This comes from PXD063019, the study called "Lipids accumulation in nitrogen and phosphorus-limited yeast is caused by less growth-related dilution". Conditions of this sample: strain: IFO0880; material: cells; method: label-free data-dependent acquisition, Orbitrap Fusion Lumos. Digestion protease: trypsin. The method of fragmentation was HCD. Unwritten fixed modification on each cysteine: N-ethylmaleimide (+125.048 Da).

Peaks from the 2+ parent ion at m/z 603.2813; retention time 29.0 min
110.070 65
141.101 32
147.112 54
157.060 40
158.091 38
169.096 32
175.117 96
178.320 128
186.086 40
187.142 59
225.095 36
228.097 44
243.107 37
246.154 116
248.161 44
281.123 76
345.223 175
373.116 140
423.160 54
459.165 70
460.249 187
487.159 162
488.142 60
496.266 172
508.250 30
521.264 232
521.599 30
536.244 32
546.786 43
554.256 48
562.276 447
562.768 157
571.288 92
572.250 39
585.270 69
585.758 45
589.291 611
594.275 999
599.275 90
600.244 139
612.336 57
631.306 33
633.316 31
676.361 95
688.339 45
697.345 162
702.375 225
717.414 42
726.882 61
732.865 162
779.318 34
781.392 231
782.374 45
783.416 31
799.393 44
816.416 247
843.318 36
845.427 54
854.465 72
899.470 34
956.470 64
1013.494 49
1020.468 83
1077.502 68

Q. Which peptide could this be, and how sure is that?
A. QGGM(ox)NIEDVAR
Est. probability: 99%

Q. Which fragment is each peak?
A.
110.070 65 ?
141.101 32 ?
147.112 54 ?
157.060 40 ?
158.091 38 a2
169.096 32 ?
175.117 96 y1
178.320 128 ?
186.086 40 b2
187.142 59 ?
225.095 36 b3-H2O
228.097 44 ?
243.107 37 b3
246.154 116 y2
248.161 44 ?
281.123 76 ?
345.223 175 y3
373.116 140 b4-NH3
423.160 54 ?
459.165 70 ?
460.249 187 y4
487.159 162 b5-NH3
488.142 60 ?
496.266 172 ?
508.250 30 ?
521.264 232 ?
521.599 30 ?
536.244 32 ?
546.786 43 ?
554.256 48 ?
562.276 447 ?
562.768 157 ?
571.288 92 ?
572.250 39 ?
585.270 69 ?
585.758 45 ?
589.291 611 y5
594.275 999 precursor-H2O 2+
599.275 90 ?
600.244 139 b6-NH3
612.336 57 ?
631.306 33 ?
633.316 31 ?
676.361 95 ?
688.339 45 ?
697.345 162 ?
702.375 225 y6
717.414 42 ?
726.882 61 ?
732.865 162 ?
779.318 34 ?
781.392 231 ?
782.374 45 ?
783.416 31 ?
799.393 44 y7-NH3
816.416 247 y7
843.318 36 b8-H2O
845.427 54 ?
854.465 72 ?
899.470 34 ?
956.470 64 y9-CH4SO
1013.494 49 y10-CH4SO
1020.468 83 y9
1077.502 68 y10

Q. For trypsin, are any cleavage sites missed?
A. No, none.